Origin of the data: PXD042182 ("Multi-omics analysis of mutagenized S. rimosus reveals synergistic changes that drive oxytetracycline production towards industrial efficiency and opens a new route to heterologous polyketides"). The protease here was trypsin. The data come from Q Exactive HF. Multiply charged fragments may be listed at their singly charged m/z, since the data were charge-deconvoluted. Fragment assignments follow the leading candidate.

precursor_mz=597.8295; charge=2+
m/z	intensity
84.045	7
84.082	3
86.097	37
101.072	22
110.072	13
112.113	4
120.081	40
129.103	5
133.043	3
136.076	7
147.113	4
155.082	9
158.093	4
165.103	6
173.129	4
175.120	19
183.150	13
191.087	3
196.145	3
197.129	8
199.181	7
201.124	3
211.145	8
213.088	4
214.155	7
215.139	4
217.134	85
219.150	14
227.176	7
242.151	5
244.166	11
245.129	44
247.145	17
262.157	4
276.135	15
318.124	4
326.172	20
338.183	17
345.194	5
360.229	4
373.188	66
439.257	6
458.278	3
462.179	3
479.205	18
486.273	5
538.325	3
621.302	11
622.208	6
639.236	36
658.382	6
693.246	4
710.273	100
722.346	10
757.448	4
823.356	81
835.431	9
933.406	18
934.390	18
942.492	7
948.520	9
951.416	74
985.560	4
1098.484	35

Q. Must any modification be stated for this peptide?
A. No modification to report.

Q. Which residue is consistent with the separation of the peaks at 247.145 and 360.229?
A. Between the peaks lies a gap of 113.084, matching leucine or isoleucine (L/I), for which the residue mass is 113.084.

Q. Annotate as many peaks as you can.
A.
86.097,imm L/I
120.081,imm F
136.076,imm Y
158.093,y1-NH3
175.120,y1
219.150,a2
247.145,b2
338.183,y2
360.229,b3
621.302,y5
722.346,y6
835.431,y7
948.520,y8

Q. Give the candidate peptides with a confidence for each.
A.
#1 VFLLTPADYR, probability 99%

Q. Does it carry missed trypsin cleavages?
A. It has none.